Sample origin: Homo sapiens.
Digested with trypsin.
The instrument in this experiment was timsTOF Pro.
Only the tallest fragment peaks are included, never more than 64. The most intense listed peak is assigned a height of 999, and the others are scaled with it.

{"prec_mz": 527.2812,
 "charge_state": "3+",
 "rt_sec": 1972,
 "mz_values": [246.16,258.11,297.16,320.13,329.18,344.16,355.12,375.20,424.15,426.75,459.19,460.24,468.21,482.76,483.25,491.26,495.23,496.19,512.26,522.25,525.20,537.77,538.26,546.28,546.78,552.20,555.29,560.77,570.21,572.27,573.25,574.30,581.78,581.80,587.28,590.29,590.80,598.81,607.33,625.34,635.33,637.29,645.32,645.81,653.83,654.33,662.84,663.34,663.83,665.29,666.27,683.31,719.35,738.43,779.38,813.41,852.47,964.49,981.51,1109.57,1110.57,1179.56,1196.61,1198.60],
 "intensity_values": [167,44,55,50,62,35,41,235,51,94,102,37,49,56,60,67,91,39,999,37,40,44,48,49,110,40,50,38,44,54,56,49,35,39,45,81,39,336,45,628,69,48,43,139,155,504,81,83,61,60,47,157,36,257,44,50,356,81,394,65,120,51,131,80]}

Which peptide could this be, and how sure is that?
AALQSQENLIHEAR - 99%

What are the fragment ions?
246.16 y2+
375.20 y3+
512.26 y4+
625.34 y5+
738.43 y6+
852.47 y7+
981.51 y8+
491.26 y8++
1109.57 y9+
555.29 y9++
1196.61 y10+
598.81 y10++
662.84 y11++
495.23 y4-NH3+
607.33 y5-H2O+
964.49 y8-NH3+
482.76 y8-NH3++
546.28 y9-H2O++
546.78 y9-NH3++
1179.56 y10-NH3+
590.29 y10-NH3++
653.83 y11-H2O++
654.33 y11-NH3++
258.11 int. QE
329.18 int. LQS
344.16 int. QSQ
459.19 int. SQEN
663.34 y11++ isotope

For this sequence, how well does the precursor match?
Referenced to the computed m/z of 527.2777, the error is +6.5 ppm.

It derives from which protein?
Centrosomal protein of 63 kDa (CEP63, Q96MT8), residues 274 to 287.

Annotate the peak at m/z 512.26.
The ion observed at m/z 512.26 is y4+. It represents the last 4 residues (HEAR), charge 1+.